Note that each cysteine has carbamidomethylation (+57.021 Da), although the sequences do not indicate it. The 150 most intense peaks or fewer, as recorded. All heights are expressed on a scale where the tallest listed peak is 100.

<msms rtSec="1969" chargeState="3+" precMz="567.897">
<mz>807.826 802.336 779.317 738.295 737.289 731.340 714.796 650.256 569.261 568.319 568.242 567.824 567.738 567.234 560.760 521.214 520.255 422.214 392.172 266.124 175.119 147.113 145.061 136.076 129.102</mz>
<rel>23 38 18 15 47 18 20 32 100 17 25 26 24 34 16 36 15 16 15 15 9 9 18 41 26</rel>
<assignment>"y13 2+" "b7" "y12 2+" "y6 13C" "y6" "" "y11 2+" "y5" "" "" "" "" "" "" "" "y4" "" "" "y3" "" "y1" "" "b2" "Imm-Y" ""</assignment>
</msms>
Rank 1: SGEERQDYSEECGR (0.99)
PTMs: only the fixed ones
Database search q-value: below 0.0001
Source protein: Phostensin (PPP1R18, Q6NYC8)
Position in protein: 265-278
Species: Homo sapiens
Order not shown by the fragments: E4-D7, C12-G13

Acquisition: Derived from Homo sapiens. Conditions of this sample: strain: MiaPaCa-2; material: cell lysate immunoprecipitate; genotype: Flag-NUPR1 overexpression; treatment: glucose starvation; time: 24 h; extract: anti-Flag immunoprecipitation. Cleavage enzyme: trypsin. Spectra from Q Exactive Plus, fragmentation method HCD.